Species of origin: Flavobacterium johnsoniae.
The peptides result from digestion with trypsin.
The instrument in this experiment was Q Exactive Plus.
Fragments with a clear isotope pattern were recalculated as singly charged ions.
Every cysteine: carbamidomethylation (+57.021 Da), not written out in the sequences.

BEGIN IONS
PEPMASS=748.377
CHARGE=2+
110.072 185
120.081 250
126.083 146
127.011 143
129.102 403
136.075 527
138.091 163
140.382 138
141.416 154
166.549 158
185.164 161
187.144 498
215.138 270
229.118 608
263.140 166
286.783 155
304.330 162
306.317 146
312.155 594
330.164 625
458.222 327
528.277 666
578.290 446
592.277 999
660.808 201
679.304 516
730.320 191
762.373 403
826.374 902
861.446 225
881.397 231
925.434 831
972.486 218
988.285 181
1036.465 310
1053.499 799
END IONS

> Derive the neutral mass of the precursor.
1494.739 Da, i.e. (m/z − 1.00728) × 2.

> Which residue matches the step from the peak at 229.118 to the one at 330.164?
The step is 101.046; threonine (T) has residue mass 101.048 and matches it.

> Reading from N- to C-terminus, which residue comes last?
Lysine (K).

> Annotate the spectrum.
592.277 y5, 679.304 y6 +S, 826.374 y7 +F, 925.434 y8 +V, 1053.499 y9 +Q, 229.118 b2 +ID, 330.164 b3 +T, 129.102 y1-H2O, 528.277 y5-CH4SO, 762.373 y7-CH4SO, 861.446 y8-CH4SO, 1036.465 y9-NH3, 312.155 b3-H2O, 187.144 internal TI-CO, 215.138 internal TI, 458.222 internal DTIQ, 120.081 immonium F

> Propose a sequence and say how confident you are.
IDTIQVFSPSM(ox)NK
Conf.: confident, 99%

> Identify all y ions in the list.
y5, y6, y7, y8 and y9.